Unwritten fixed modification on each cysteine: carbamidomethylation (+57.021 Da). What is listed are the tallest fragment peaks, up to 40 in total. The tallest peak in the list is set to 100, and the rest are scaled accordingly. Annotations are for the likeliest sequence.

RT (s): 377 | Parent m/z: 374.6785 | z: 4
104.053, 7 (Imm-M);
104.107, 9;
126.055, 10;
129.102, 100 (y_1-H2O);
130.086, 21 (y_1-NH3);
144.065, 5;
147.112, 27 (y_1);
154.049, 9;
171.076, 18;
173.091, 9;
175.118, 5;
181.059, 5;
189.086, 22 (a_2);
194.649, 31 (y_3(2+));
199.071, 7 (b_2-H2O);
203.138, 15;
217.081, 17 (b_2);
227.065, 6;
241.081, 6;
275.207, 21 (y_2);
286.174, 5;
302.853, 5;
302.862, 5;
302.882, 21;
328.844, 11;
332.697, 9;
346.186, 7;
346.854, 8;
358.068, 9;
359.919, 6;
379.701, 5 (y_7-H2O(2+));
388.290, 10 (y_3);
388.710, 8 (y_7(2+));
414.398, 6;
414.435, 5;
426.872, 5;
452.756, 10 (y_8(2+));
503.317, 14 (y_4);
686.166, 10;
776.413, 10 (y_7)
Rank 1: SEEDMKGSEDLKK
Confidence in the match: near certain, 99%
Modified residues: none
Theoretical neutral mass: 1494.6872 Da
Precursor mass error: -1.5 ppm
Share of listed intensity explained: 60%
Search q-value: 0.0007
Species: Mus musculus
Precursor neutral mass: 1494.685 Da
Order taken from the database: S1-E2, E3-M5, G7-E9

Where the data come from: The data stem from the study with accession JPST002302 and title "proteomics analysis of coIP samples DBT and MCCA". The sample analysed here came from Mus musculus. Experimental condition: genotype: wild type; treatment: anti-MCCA antibody pull-down. Digest: trypsin. The measurements used Q Exactive as the mass spectrometer and HCD for fragmentation.